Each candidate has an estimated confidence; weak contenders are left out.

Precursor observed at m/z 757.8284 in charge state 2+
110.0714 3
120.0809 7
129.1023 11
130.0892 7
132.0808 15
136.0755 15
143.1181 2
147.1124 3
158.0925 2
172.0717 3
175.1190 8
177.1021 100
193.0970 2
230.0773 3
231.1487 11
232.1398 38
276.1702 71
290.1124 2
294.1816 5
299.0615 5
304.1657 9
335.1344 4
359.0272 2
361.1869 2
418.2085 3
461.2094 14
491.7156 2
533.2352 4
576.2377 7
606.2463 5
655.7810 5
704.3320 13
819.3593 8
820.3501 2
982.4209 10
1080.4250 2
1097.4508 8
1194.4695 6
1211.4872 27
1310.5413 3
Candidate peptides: {"[Carbamidomethyl]-FVNDYDKDNDGR": "85%"}
Modified residues: carbamidomethylation on the N-terminus
Formula: C63H91N19O25
Monoisotopic mass: 1513.6433 Da
Intensity explained: 82%
Bond coverage: 10 of 11
Precursor neutral mass: 1513.642 Da
Order not fixed by the main ion series: N9-D10
Assigned peaks: 120.08 is F immonium; 136.08 is Y immonium; 158.09 is y1-NH3; 175.12 is y1; 177.10 is a1; 230.08 is int. ND; 232.14 is y2; 276.17 is a2; 304.17 is b2; 418.21 is b3; 461.21 is y4; 491.72 is y8++; 533.24 is b4; 576.24 is y5; 606.25 is y10++; 655.78 is y11++; 704.33 is y6; 819.36 is y7; 982.42 is y8; 1080.43 is y9-NH3; 1097.45 is y9; 1194.47 is y10-NH3; 1211.49 is y10

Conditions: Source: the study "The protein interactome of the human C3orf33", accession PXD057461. organism=Homo sapiens. The sample: strain: U2OS; material: cells; genotype: stable expression of 3xFlag-tagged C3orf33; treatment: anti-Flag affinity purification; medium: DMEM high glucose with 10% FBS; extract: anti-Flag bead eluate (3xFlag peptide competition). The protease here was trypsin. MS used: Q Exactive.